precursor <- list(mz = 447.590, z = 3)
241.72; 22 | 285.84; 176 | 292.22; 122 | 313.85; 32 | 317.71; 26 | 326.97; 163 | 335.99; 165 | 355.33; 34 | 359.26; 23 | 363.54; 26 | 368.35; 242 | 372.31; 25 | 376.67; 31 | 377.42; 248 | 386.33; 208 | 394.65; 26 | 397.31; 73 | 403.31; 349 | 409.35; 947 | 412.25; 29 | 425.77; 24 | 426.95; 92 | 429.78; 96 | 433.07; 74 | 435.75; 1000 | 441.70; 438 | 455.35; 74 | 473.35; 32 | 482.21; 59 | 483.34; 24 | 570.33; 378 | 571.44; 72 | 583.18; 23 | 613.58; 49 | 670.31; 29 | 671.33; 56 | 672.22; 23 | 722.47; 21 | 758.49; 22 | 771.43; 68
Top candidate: (tmt)-DHTSTPK(tmt)P
Match confidence: high, 99%
Mods: a TMT 6/10/11-plex tag on the N-terminus and a TMT 6/10/11-plex tag on K7; Formula: C53[13C]8H99N13[15N]2O18; Calculated mass: 1339.7502 Da; Backbone bonds with an ion: 6 of 7; Order not fixed by the main ion series: D1-H2
Fragment annotation: y3++ at 285.84, b3++ at 292.22, b4++ or y4++ at 335.99, b5-H2O++ at 377.42, b5++ at 386.33, b7+++ at 409.35, parent-H2O+++ at 441.70, y2+ at 473.35, b2+ at 482.21, b2+ 13C at 483.34, y3+ at 570.33, y3+ 13C at 571.44, b3+ at 583.18, b4+ at 670.31, y4+ at 671.33, y4+ 13C at 672.22, y5+ at 758.49, b5+ at 771.43

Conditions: The study's record names Homo sapiens and Mus musculus. Conditions of this sample: material: sorted blood reticulocytes; method: TMT multiplexed, SPS-MS3 with FAIMS; fraction: BPRP fraction 11. enzyme=trypsin. For these spectra the fragmentation method was CID. Fragment tolerance: 0.5 m/z.